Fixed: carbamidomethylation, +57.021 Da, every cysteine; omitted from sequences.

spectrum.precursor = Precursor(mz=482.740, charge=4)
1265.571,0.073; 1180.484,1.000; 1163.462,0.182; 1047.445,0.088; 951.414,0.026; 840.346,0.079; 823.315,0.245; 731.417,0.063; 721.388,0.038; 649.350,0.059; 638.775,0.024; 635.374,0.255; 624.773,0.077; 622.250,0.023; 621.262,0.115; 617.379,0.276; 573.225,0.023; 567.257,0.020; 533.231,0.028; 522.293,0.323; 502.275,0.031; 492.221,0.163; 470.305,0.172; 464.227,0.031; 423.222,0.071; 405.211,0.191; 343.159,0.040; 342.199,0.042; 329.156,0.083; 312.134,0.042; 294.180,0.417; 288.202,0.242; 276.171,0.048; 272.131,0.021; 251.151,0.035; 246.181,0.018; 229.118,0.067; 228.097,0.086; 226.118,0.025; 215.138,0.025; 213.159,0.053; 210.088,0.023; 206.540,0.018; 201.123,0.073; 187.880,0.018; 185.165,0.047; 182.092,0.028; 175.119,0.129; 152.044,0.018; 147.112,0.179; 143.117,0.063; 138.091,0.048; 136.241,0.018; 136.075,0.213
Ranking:
#1 RDGYESDKNDIIVEFK (prob. 99%)
Modified residues: none | Share of listed intensity explained: 69% | Neutral mass: 1926.931 Da | Order taken from the database: R1-D2, S6-D7
What each peak is: 136.075 -> imm Y; 147.112 -> y1; 185.165 -> int. IV-CO; 201.123 -> int. DI-CO; 213.159 -> int. IV; 229.118 -> int. DI; 272.131 -> b2; 276.171 -> y2-H2O; 294.180 -> y2; 329.156 -> b3; 342.199 -> int. DII; 343.159 -> int. NDI; 405.211 -> y3-H2O; 423.222 -> y3; 464.227 -> a4; 492.221 -> b4; 522.293 -> y4; 533.231 -> b9^2; 621.262 -> b5; 635.374 -> y5; 638.775 -> b11-NH3^2; 823.315 -> b7; 951.414 -> b8; 1047.445 -> b9-H2O; 1163.462 -> b10-NH3; 1180.484 -> b10

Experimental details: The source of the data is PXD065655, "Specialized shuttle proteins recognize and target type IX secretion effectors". The biological material was derived from Flavobacterium johnsoniae. Sample details: strain: CJ1827 (streptomycin-resistant derivative of ATCC 17061); material: cell lysate; medium: Casitone Yeast Extract (CYE); extract: anti-GFP co-immunoprecipitation after DSSO cross-linking. enzyme=trypsin. Note that the instrument was Q Exactive Plus. Fragment m/z values are singly charged equivalents where a charge could be assigned, and as recorded otherwise.